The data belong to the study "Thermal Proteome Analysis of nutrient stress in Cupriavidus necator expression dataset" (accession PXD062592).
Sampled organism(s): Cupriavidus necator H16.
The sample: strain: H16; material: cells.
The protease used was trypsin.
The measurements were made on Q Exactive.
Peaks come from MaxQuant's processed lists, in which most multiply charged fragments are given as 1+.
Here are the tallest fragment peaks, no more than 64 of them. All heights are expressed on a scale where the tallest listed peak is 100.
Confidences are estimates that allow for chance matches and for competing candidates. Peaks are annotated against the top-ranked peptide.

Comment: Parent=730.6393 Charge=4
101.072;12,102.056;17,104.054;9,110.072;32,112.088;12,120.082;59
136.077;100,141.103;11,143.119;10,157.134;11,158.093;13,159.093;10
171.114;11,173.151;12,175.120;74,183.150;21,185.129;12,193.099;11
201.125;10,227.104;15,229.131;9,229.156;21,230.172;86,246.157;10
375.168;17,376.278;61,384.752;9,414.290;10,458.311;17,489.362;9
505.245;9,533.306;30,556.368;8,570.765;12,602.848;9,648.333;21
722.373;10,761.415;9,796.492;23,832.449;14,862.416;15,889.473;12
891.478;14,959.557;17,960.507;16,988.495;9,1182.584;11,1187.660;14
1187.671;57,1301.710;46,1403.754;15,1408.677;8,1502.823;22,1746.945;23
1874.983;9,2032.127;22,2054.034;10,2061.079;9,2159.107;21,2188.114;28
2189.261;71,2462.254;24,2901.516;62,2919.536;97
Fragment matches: 102.056 -> immonium E, 112.088 -> immonium R-NH3, 136.077 -> immonium Y, 158.093 -> y1-NH3, 175.120 -> y1, 229.131 -> y2-NH3, 230.172 -> whole tag, 246.157 -> y2, 533.306 -> y5, 648.333 -> y6, 761.415 -> y7, 796.492 -> b5, 832.449 -> y8, 959.557 -> b6, 1187.660 -> b8, 1301.710 -> b9, 1408.677 -> y14, 2159.107 -> b18, 2919.536 -> parent
ID: [TMT6plex]-RPALEYLDNPLPEAGALALDSSLAR + a potassium ion in place of a proton (+37.956 Da) (site open)
Estimated probability: 40%